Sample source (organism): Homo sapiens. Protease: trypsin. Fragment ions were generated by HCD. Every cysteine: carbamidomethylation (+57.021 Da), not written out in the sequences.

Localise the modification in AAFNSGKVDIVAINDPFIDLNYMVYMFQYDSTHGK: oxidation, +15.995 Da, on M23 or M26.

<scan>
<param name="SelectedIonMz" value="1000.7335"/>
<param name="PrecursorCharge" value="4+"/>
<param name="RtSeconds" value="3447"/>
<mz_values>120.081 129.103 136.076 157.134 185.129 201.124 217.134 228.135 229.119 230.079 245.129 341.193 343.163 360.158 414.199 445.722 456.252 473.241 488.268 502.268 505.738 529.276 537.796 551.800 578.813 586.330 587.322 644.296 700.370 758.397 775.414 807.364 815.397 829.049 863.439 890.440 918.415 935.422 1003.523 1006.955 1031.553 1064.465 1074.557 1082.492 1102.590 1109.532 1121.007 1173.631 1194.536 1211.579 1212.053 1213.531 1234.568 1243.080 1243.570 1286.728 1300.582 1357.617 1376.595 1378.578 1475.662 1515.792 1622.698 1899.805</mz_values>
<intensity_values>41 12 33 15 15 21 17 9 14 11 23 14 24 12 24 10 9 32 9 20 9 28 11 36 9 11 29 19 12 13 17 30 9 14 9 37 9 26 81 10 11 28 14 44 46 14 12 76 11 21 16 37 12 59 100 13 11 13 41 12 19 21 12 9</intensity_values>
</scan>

The modification is located at M23, i.e. AAFNSGKVDIVAINDPFIDLNYM[Oxidation]VYMFQYDSTHGK. Supporting ion data: y10+ at 1213.531, y11+ at 1376.595 and y12+ at 1475.662. Fit: M23, not M26.

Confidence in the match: confident
Annotated peaks: imm F = 120.081 | y1-H2O+ = 129.103 | imm Y = 136.076 | int(AI-CO) = 157.134 | int(AI) = 185.129 | int(DI-CO) = 201.124 | int(PF-CO) = 217.134 | int(IN) = 228.135 | int(DI) = 229.119 | int(ND) = 230.079 | int(PF) = 245.129 | y3+ = 341.193 | int(IND) = 343.163 | int(DPF) = 360.158 | int(AIND) = 414.199 | b9++ = 445.722 | int(DPFI) = 473.241 | b10++ = 502.268 | y5+ = 529.276 | b11++ = 551.800 | b12-NH3++ = 578.813 | int(PFIDL) = 586.330 | b12++ = 587.322 | y6+ = 644.296 | int(PFIDLN) = 700.370 | b15++ = 758.397 | b8+ = 775.414 | y7+ = 807.364 | y20+++ = 829.049 | b9+ = 890.440 | y8+ = 935.422 | b10+ = 1003.523 | y16++ = 1006.955 | y17++ = 1064.465 | y9+ = 1082.492 | b11+ = 1102.590 | y18++ = 1121.007 | b12+ = 1173.631 | y19++ = 1194.536 | y10+ = 1213.531 | y20-NH3++ = 1234.568 | y20++ = 1243.080 | b13+ = 1286.728 | y21++ = 1300.582 | y22++ = 1357.617 | y11+ = 1376.595 | y12+ = 1475.662 | b15+ = 1515.792 | y13+ = 1622.698 | y15+ = 1899.805